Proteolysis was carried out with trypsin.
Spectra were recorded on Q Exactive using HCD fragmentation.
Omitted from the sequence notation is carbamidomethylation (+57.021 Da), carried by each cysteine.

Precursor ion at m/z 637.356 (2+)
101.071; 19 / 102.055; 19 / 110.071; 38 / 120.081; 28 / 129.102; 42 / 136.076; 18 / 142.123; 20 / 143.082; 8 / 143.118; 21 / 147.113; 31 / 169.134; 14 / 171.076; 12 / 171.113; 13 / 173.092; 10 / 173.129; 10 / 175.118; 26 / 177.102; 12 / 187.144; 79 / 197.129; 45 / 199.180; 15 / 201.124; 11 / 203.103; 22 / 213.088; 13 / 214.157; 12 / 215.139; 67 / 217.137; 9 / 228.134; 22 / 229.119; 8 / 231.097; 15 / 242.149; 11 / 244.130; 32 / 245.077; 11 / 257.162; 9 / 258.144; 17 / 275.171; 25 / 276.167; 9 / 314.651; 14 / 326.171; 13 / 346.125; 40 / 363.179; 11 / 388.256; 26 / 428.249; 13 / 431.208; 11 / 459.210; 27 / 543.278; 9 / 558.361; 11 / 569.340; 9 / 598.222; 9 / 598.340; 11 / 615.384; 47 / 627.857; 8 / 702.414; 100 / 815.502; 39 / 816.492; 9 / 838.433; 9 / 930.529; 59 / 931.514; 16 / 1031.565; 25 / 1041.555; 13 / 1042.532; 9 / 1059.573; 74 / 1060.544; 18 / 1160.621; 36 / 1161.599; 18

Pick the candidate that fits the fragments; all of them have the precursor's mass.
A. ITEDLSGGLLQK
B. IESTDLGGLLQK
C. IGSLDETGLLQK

A
Matched b and y ions stand at 12 for A, 8 for B and 7 for C.

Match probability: 0.99
Assigned peaks: 147.113 (y1) | 275.171 (y2) | 388.256 (y3) | 558.361 (y5) | 615.384 (y6) | 702.414 (y7) | 815.502 (y8) | 930.529 (y9) | 1059.573 (y10) | 1160.621 (y11) | 215.139 (b2) | 459.210 (b4) | 129.102 (y1-H2O) | 257.162 (y2-H2O) | 258.144 (y2-NH3) | 1041.555 (y10-H2O) | 197.129 (b2-H2O) | 326.171 (b3-H2O) | 187.144 (a2) | 143.118 (internal GL-CO) | 171.113 (internal GL) | 173.129 (internal LS-CO) | 201.124 (internal LS) | 203.103 (internal TE-CO) | 213.088 (internal TE-H2O) | 214.157 (internal LQ-CO) | 228.134 (internal GGL) | 229.119 (internal DL) | 231.097 (internal TE) | 242.149 (internal LQ) | 245.077 (internal ED) | 346.125 (internal TED) | 101.071 (immonium Q) | 102.055 (immonium E)